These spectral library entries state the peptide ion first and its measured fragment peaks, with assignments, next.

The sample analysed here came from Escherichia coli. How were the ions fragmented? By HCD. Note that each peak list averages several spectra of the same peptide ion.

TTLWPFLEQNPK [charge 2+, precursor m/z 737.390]
101.07	88	Q immonium
102.06	64	E immonium
110.07	247	?
120.08	386	F immonium
129.10	176	y1-H2O
130.07	59	?
130.09	191	y1-NH3
132.08	61	?
136.08	158	?
141.10	125	?
143.12	56	?
147.11	163	y1
157.10	58	?
157.13	72	?
159.09	999	W immonium
169.13	69	?
170.06	113	?
173.13	57	?
175.11	146	a2
175.12	224	?
185.09	685	b2-H2O
187.09	54	?
187.11	67	?
187.14	122	internal-TL-CO
191.12	192	?
201.12	81	?
203.10	334	b2
215.14	84	internal-TL
217.13	252	internal-PF-CO
219.11	126	?
226.16	92	y2-H2O
229.12	66	?
233.16	87	internal-FL-CO
243.11	71	internal-QN
243.13	65	internal-LE
244.17	285	y2
245.13	346	internal-PF
258.11	68	internal-EQ
261.16	71	internal-FL
272.18	136	internal-LW-CO
297.12	63	?
298.18	675	b3-H2O
300.17	73	internal-LW
316.19	79	b3
341.18	89	y3-NH3
358.21	333	y3
371.19	65	internal-LEQ
452.22	60	?
459.26	55	?
469.24	113	y4-NH3
486.27	144	y4
487.26	200	internal-PFLE
502.27	102	b4
504.28	72	?
597.30	61	y5-H2O
615.31	302	y5
701.37	71	?
712.33	80	?
728.39	206	y6
875.46	157	y7
955.49	79	y8-NH3
972.52	624	y8
1077.56	58	?
1158.60	61	y9
Confidence: 99%

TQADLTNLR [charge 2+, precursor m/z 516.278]
101.07	138	Q immonium
102.06	64	?
104.05	62	?
110.07	393	?
112.09	81	R-NH3 immonium
115.09	53	?
119.08	834	?
120.08	183	?
129.07	60	?
129.10	220	?
130.09	176	?
136.08	210	?
141.07	49	?
143.12	49	?
147.11	188	?
155.08	81	?
156.08	85	?
157.13	62	?
158.09	149	y1-NH3
169.10	81	?
169.13	47	?
171.11	74	?
173.09	49	?
173.13	139	?
175.12	675	y1
178.05	66	?
183.08	48	?
185.09	112	?
185.17	188	?
186.09	50	?
187.07	53	internal-AD
187.14	71	internal-LT-CO
195.08	342	?
197.13	67	internal-LT-H2O
199.18	55	?
201.12	147	internal-DL-CO
202.12	80	a2
212.10	125	b2-H2O
213.09	64	b2-NH3
213.16	79	?
215.14	88	internal-LT
216.10	77	internal-TN
228.13	61	internal-NL
229.12	110	internal-DL
230.11	516	b2
258.15	60	?
271.18	118	y2-NH3
288.20	204	y2
300.16	73	internal-ADL
301.15	48	b3
338.10	77	?
368.19	51	?
383.20	59	?
385.22	93	y3-NH3
401.21	62	internal-ADLT
402.25	119	y3
456.75	108	y8-H2O^2
503.29	365	y4
616.38	672	y5
731.40	410	y6
784.44	56	?
802.44	999	y7
913.47	195	y8-NH3
930.50	67	y8
Confidence: 99%